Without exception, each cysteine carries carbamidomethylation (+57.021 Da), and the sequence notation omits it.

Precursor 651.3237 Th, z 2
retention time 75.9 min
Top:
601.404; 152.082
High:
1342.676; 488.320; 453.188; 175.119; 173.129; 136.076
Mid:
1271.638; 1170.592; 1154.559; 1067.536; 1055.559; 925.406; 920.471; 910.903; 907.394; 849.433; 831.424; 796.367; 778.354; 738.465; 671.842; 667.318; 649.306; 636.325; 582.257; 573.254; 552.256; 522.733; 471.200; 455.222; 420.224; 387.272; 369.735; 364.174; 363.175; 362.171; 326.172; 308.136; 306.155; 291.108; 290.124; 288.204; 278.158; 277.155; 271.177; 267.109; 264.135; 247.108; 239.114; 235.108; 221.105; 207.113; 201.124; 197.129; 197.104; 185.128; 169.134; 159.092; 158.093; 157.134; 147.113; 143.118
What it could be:
* FSFADQSLTSAK (prob. 90%)
Modifications: none
Mass error: +2.2 ppm
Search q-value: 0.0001
Protein match: DNA/RNA non-specific endonuclease domain-containing protein (A0A8R1WHH6)
Location: 216-227
Neutral mass: 1300.633 Da
Residues whose order the peaks leave open: F1-S2, D5-A11
Identified fragments:
y1: 147.113
y2-NH3: 201.124
a2: 207.113
b2: 235.108
y8-H2O: 831.424
y8: 849.433
y9: 920.471
y10: 1067.536

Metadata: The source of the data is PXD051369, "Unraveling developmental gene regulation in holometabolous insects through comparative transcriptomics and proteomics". The sample was sourced from Bombyx mori. The sample: material: whole animal; time: egg, freshly laid (white); stage: egg. The digest was prepared with trypsin. Peptides were fragmented with HCD and the spectra were recorded on Orbitrap Exploris 480.